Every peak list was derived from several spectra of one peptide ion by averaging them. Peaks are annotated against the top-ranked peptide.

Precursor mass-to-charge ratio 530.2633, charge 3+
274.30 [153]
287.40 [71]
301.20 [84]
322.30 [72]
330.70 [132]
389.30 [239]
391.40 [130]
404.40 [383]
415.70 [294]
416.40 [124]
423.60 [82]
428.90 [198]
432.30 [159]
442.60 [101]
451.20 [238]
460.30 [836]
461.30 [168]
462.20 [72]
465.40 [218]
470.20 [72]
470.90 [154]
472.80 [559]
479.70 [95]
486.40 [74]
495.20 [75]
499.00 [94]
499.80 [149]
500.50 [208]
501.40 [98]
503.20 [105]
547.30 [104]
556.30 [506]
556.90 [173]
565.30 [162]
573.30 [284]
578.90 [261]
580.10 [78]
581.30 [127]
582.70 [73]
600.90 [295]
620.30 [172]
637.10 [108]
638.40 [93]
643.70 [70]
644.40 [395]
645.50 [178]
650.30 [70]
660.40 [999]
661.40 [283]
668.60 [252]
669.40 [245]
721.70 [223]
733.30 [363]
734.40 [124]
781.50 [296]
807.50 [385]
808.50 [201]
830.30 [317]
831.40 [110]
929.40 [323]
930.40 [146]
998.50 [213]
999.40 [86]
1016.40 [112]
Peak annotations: 660.40 y6, 460.30 y4, 556.30 b10-H2O++ or y5-NH3, 733.30 b6, 929.40 b8, 830.30 b7, 600.90 b11++, 415.70 b7++, 573.30 y5, 661.40 y6 isotope, 389.30 y3, 465.40 b8++, 428.90 y8++, 620.30 y12++, 461.30 y4 isotope, 565.30 b10++, 274.30 y2, 499.80 b9-H2O++, 930.40 b8 isotope, 330.70 y6++, 734.40 b6 isotope, 1016.40 b9, 831.40 b7 isotope, 486.40 y9++, 322.30 a2, 287.40 y5++
Candidate: WYGPNDPVSLADVR (99%)
Molecular formula: C72H105N19O22; Calculated mass: 1587.7682 Da; Intensity explained: 51%; Species: Escherichia coli; Residues whose order the peaks leave open: W1-Y2, G3-N5, V13-R14

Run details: The analysed material came from Escherichia coli. Precursors were fragmented using CID. The fragment scans are low resolution (about ±0.5 m/z).